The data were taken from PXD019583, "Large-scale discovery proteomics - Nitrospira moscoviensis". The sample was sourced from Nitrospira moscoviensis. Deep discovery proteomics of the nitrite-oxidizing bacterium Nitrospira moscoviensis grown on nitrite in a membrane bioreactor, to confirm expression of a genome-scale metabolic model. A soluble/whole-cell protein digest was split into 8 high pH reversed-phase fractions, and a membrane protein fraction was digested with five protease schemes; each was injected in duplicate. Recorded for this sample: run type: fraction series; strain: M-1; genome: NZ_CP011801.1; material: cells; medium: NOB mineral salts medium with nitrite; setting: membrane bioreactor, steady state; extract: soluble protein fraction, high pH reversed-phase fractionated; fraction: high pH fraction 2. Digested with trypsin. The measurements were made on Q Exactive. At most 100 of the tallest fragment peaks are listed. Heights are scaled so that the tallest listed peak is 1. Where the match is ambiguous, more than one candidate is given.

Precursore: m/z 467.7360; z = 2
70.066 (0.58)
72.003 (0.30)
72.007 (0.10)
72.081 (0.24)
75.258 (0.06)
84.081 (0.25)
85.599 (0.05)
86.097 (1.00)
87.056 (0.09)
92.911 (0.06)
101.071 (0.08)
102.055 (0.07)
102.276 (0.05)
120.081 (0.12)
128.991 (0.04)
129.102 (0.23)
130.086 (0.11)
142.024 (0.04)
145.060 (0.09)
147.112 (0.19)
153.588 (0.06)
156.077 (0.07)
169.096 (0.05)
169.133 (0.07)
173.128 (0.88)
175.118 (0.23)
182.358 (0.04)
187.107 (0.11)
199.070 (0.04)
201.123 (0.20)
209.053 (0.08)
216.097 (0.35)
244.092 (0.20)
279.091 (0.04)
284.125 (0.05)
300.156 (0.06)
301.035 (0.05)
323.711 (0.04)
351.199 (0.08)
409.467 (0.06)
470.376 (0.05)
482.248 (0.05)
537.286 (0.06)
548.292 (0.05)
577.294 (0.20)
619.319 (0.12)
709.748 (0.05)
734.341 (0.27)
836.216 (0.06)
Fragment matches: y_1 175.118, y_4 548.292, y_5 619.319, y_6 734.341, b_2 201.123, b_5-H2O 482.248, a_2 173.128, immonium L/I 86.097, immonium E 102.055
Call: SIDALMER
Reliability: fairly confident
Runners-up: none
Modifications: none
Calculated mass: 933.4590 Da
Precursor error: -1.6 ppm
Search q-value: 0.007
Source protein: HTH cro/C1-type domain-containing protein (NITMOv2_0066, A0A0K2G6E3)
Position in protein: 140-147
Precursor neutral mass: 933.457 Da
Stretches of unproven order: S1-I2, L5-E7